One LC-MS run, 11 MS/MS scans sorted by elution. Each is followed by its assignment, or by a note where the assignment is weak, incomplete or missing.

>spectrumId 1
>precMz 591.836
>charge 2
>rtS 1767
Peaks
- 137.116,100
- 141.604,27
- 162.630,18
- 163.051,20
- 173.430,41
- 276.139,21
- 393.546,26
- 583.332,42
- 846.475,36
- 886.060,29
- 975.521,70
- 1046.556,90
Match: K(+8.01)AEGAQNQGK(+8.01)K(+8.01) (prob. 0.90)
PTMs: a heavy SILAC label on K1, a heavy SILAC label on K10 and a heavy SILAC label on K11; Source protein: Ribosome-binding protein 1 (RRBP1, Q9P2E9); Protein's organism: Homo sapiens; Neutral mass: 1181.657 Da
Annotation: y(1)-H2O+ (137.116); parent-NH3++ (583.332); y(8)+ (846.475); y(9)+ (975.521); y(10)+ (1046.556)

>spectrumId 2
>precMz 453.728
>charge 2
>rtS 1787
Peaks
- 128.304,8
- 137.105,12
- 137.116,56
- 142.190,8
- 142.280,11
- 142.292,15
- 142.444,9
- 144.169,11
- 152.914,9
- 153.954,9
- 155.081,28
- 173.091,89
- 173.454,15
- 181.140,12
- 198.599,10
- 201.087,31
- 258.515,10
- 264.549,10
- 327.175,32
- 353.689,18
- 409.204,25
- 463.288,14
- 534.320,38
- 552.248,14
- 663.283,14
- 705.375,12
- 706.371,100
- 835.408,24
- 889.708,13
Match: AEGDAK(+8.01)GDK(+8.01) (prob. 0.99)
PTMs: a heavy SILAC label on K6 and a heavy SILAC label on K9; Source protein: Non-histone chromosomal protein HMG-17 (HMGN2, P05204); Protein positions: 6-14; Protein's organism: Homo sapiens; Neutral mass: 905.441 Da
Annotation: y(1)-H2O+ (137.116); a(2)+ (173.091); b(2)+ (201.087); y(3)+ (327.175); y(7)++ (353.689); y(8)-H2O++ (409.204); y(4)+ (463.288); y(5)+ (534.320); y(7)+ (706.371); y(8)+ (835.408)

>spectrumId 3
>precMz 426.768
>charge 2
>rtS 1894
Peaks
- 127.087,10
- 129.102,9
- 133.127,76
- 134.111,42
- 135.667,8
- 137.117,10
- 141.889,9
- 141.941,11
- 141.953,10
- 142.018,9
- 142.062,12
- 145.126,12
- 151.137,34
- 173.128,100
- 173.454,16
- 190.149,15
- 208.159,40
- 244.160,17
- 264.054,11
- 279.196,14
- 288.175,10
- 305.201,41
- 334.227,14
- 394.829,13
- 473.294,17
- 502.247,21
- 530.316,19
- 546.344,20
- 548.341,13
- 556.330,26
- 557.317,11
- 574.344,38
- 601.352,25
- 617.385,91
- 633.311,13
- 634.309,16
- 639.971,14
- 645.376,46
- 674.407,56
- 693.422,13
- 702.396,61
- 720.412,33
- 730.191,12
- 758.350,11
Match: AAR(+6.02)PATAGK(+4.03) (prob. 0.99)
PTMs: a heavy SILAC label on R3 and a SILAC label on K9; Source protein: Protein RCC2 (RCC2, Q9P258); Protein positions: 69-77; Protein's organism: Homo sapiens; Neutral mass: 851.521 Da
Annotation: y(1)-H2O+ (133.127); y(1)-NH3+ (134.111); y(1)+ (151.137); y(2)-H2O+ (190.149); y(2)+ (208.159); y(3)+ (279.196); b(3)-NH3+ (288.175); b(3)+ (305.201); b(5)+ (473.294); y(6)-H2O+ (530.316); a(6)+ (546.344); y(6)+ (548.341); b(6)-H2O+ (556.330); b(6)-NH3+ (557.317); b(6)+ (574.344); a(7)+ (617.385); b(7)+ (645.376); a(8)+ (674.407); y(7)-NH3+ (693.422); b(8)+ (702.396)

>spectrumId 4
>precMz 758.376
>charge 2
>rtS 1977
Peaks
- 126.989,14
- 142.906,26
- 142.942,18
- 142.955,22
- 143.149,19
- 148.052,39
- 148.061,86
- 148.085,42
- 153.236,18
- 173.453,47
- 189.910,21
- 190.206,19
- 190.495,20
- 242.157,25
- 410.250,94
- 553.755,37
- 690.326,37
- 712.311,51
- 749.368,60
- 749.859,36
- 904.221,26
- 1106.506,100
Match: AR(+10.01)EETDK(+8.01)EEPASK(+8.01) (prob. 0.45)
Neutral mass: 1514.737 Da
Annotation: y(2)+ (242.157); y(4)+ (410.250); b(9)++ (553.755); b(6)+ (712.311); parent-H2O++ (749.368); parent-NH3++ (749.859); b(9)+ (1106.506)

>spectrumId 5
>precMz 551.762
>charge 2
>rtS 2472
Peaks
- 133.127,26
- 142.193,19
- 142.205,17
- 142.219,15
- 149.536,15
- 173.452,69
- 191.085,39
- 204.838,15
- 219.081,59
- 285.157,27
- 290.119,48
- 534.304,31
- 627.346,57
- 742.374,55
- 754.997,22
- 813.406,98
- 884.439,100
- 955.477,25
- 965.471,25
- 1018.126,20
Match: M(+15.99)AAADSVQQR(+10.01) (prob. 0.99)
PTMs: oxidation on M1 and a heavy SILAC label on R10; Source protein: Serine/arginine repetitive matrix protein 1 (SRRM1, Q8IYB3); Protein positions: 473-482; Protein's organism: Homo sapiens; Neutral mass: 1101.509 Da
Annotation: a(2)+ (191.085); b(2)+ (219.081); b(3)+ (290.119); y(5)+ (627.346); y(6)+ (742.374); y(7)+ (813.406); y(8)+ (884.439); y(9)+ (955.477)

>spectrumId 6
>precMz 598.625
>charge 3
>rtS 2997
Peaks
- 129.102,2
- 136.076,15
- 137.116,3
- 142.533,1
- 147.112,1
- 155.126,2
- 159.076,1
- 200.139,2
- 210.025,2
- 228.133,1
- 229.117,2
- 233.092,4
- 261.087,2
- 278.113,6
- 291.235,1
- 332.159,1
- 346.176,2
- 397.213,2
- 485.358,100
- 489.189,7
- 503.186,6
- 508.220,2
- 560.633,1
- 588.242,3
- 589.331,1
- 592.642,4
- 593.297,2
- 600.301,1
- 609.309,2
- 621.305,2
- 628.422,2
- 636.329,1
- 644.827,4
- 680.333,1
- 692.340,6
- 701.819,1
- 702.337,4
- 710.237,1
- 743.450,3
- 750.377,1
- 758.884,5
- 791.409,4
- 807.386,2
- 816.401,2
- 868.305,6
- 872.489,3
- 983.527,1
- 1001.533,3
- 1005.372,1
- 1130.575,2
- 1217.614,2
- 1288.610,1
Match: YNLDASEEEDSNK(+8.01)K(+8.01)K(+8.01) (prob. 0.99)
PTMs: a heavy SILAC label on K13, a heavy SILAC label on K14 and a heavy SILAC label on K15; Source protein: Zinc finger Ran-binding domain-containing protein 2 (ZRANB2, O95218); Protein positions: 183-197; Protein's organism: Homo sapiens; Neutral mass: 1792.853 Da
Annotation: imm(Y) (136.076); y(1)-H2O+ (137.116); y(1)+ (155.126); b(2)-NH3+ (261.087); b(2)+ (278.113); y(2)+ (291.235); b(4)-NH3+ (489.189); y(10)-H2O++ (600.301); y(10)++ (609.309); y(5)+ (628.422); y(11)++ (644.827); y(12)++ (702.337); y(6)+ (743.450); y(13)-NH3++ (750.377); y(13)++ (758.884); y(14)-NH3++ (807.386); y(7)+ (872.489); y(8)-H2O+ (983.527); y(8)+ (1001.533); y(9)+ (1130.575); y(10)+ (1217.614)

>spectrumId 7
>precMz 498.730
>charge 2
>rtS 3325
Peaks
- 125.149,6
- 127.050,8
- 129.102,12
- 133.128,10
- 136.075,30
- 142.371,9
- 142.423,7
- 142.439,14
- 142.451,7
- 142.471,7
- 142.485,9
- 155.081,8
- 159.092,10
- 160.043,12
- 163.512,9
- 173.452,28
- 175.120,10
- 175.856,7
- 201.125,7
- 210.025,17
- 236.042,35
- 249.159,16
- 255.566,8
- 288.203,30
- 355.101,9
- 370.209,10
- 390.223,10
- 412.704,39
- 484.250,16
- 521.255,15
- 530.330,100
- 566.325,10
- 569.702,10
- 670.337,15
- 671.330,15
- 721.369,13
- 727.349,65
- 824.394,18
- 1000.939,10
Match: GDPGWNGQR(+10.01) (prob. 0.99)
PTMs: a heavy SILAC label on R9; Source protein: Calcium homeostasis endoplasmic reticulum protein (CHERP, Q8IWX8); Protein positions: 468-476; Protein's organism: Homo sapiens; Neutral mass: 995.445 Da
Annotation: imm(W) (159.092); y(3)+ (370.209); y(7)++ (412.704); y(4)+ (484.250); y(5)+ (670.337); y(6)+ (727.349); y(7)+ (824.394)

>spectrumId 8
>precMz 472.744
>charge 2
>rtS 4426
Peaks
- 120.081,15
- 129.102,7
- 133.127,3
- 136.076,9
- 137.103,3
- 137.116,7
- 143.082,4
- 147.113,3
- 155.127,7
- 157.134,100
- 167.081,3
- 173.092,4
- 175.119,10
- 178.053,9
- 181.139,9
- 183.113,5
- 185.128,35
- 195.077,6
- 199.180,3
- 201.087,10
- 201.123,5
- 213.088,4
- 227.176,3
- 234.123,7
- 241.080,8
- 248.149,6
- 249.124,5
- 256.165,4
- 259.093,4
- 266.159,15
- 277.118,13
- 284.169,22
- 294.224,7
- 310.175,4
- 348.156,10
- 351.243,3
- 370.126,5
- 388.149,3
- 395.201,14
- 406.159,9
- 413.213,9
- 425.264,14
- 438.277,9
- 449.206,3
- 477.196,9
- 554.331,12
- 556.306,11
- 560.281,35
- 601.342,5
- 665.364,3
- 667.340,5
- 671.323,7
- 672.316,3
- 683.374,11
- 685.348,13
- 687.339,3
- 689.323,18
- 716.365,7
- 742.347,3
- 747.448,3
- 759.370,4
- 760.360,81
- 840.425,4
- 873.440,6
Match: ALAEFEEK(+8.01) (prob. 0.99)
PTMs: a heavy SILAC label on K8; Neutral mass: 943.473 Da
Annotation: imm(F) (120.081); y(1)-H2O+ (137.116); y(1)+ (155.127); a(2)+ (157.134); internal AE-CO (173.092); b(2)+ (185.128); internal AE (201.087); internal EE-H2O (241.080); internal EF-CO (249.124); b(3)+ (256.165); internal EE (259.093); y(2)-H2O+ (266.159); internal EF (277.118); y(2)+ (284.169); internal AEF (348.156); internal EFE-H2O (388.149); y(3)-H2O+ (395.201); internal EFE (406.159); y(3)+ (413.213); internal AEFE (477.196); y(4)+ (560.281); y(5)+ (689.323); y(6)-H2O+ (742.347); y(6)+ (760.360); y(7)+ (873.440)

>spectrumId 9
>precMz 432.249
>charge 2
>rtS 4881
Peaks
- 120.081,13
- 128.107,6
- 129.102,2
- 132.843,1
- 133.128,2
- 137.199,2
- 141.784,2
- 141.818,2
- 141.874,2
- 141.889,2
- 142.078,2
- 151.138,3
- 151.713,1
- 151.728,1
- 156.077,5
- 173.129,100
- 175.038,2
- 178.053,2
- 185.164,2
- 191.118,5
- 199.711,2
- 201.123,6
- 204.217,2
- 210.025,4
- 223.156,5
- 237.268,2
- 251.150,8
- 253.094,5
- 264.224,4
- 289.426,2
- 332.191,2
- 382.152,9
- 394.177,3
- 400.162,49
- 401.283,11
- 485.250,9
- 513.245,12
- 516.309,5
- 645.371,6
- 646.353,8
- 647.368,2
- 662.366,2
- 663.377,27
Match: SIFDHIK(+4.03) (prob. 0.99)
PTMs: a SILAC label on K7; Source protein: Bcl-2-associated transcription factor 1 (BCLAF1, Q9NYF8); Protein positions: 587-593; Protein's organism: Homo sapiens; Neutral mass: 862.483 Da
Annotation: imm(F) (120.081); y(1)-H2O+ (133.128); y(1)+ (151.138); a(2)+ (173.129); b(2)+ (201.123); internal HI-CO (223.156); internal HI (251.150); internal DH (253.094); y(2)+ (264.224); y(5)++ (332.191); internal FDH (400.162); y(3)+ (401.283); internal IFDH (513.245); y(4)+ (516.309); y(5)-H2O+ (645.371); y(5)-NH3+ (646.353); y(5)+ (663.377)

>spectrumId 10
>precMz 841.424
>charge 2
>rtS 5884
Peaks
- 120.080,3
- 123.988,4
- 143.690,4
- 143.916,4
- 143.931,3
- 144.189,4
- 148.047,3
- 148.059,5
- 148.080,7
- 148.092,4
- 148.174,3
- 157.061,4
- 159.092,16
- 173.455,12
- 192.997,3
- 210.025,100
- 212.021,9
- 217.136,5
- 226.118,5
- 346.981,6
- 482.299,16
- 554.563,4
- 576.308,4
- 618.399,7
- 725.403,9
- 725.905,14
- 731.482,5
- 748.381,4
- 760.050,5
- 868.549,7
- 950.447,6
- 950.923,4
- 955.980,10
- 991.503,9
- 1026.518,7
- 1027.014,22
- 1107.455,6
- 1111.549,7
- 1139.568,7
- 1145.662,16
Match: GGFC(+57.02)NFMHLK(+8.01)PISR(+10.01) (prob. 0.80)
Neutral mass: 1680.833 Da
Annotation: imm(F) (120.080); y(4)+ (482.299); y(5)+ (618.399); y(6)+ (731.482); y(7)+ (868.549)

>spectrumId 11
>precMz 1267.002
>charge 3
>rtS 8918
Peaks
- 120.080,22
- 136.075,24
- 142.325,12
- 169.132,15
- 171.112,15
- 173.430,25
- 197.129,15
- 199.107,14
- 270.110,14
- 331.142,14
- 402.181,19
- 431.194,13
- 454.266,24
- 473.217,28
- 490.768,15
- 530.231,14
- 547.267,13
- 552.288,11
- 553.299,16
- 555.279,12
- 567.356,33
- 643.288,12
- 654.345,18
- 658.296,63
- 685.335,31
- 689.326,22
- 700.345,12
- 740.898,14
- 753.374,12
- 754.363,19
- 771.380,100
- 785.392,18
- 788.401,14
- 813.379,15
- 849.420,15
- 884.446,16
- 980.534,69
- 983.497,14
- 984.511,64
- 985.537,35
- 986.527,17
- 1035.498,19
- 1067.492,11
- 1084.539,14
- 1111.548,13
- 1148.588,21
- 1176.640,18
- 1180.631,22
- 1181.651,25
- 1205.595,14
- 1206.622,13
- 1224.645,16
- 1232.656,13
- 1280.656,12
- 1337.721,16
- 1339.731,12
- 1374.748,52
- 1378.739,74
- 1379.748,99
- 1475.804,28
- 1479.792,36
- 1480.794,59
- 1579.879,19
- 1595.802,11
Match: AMQAAGQIPATALLPTMTPDGLAVTPTPVPVVGSQMTR(+10.01) (prob. 0.90)
PTMs: a heavy SILAC label on R38; Source protein: Splicing factor U2AF 65 kDa subunit (U2AF2, P26368); Protein positions: 109-146; Protein's organism: Homo sapiens; Neutral mass: 3797.984 Da
Annotation: internal PDG (270.110); b(3)+ (331.142); b(4)+ (402.181); internal PTMT (431.194); internal PATAL (454.266); b(5)+ (473.217); b(6)+ (530.231); internal PDGLAV (553.299); b(7)+ (658.296); y(6)+ (689.326); b(8)-H2O+ (753.374); b(8)-NH3+ (754.363); b(8)+ (771.380); y(7)+ (788.401); y(9)+ (984.511); b(12)+ (1111.548); y(11)+ (1180.631); b(13)-H2O+ (1206.622); b(13)+ (1224.645); b(14)+ (1337.721); y(13)+ (1378.739); y(13)+ iso1 (1379.748); y(14)+ (1479.792); y(14)+ iso1 (1480.794)

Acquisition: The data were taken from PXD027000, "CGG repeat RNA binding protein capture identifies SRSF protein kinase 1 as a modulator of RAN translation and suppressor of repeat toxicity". Origin (species): Homo sapiens. Experimental condition: strain: HEK293T; material: cells; extract: FLAG pull-down of PP7-tagged RNA. Digestion enzyme: trypsin. MS instrument: Orbitrap Fusion | fragmentation: HCD.